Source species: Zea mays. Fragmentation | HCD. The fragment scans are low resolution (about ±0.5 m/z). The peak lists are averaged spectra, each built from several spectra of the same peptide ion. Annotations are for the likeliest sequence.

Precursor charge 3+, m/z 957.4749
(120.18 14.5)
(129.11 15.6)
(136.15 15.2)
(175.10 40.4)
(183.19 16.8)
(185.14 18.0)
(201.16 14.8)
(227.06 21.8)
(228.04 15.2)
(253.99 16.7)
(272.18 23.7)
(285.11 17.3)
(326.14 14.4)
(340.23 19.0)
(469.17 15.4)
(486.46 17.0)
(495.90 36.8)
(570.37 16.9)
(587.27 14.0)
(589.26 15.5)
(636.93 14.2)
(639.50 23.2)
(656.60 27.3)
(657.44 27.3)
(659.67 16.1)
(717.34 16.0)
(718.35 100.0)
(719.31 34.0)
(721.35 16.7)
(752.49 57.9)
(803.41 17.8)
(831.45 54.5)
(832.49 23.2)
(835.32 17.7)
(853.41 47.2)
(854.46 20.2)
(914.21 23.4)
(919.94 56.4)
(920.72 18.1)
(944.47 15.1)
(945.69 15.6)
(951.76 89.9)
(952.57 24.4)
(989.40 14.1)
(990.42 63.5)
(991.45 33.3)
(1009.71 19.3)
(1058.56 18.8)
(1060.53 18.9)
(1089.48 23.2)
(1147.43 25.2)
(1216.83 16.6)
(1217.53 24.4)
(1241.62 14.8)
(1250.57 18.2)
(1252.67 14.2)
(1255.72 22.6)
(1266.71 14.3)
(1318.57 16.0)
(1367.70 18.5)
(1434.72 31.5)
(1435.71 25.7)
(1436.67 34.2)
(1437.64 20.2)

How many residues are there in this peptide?
The peptide has 26 residues.

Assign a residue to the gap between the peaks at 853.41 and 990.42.
The step is 137.01; histidine (H) has residue mass 137.06 and matches it.

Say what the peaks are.
175.10: y1 +R; 589.26: y5; 853.41: y7 +TY; 990.42: y8 +H; 495.90: y8++; 1089.48: y9 +V; 1217.53: y11 +GA; 1318.57: y12 +T; 752.49: y14++ +GQ; 1216.83: y22++; 919.94: y25+++ +PEV; 340.23: b3 +LPE; 570.37: b10++; 1252.67: b11 +I; 1367.70: b12 +D; 1009.71: b19++; 1060.53: b20++ +T; 1241.62: b23++ +YAE; 272.18: y2-H2O; 835.32: y7-H2O; 183.19: a2; 951.76: p-H2O+++; 136.15: imm(Y); 854.46: y7 isotope; 991.45: y8 isotope

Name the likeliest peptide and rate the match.
1) LPEVSSRPC[Carbamidomethyl]LIDGQTGAVHTYAEVDR, probability 0.99

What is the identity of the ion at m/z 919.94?
It is y25+++ at m/z 919.94: the last 25 residues (PEVSSRPCLIDGQTGAVHTYAEVDR), charge 3+.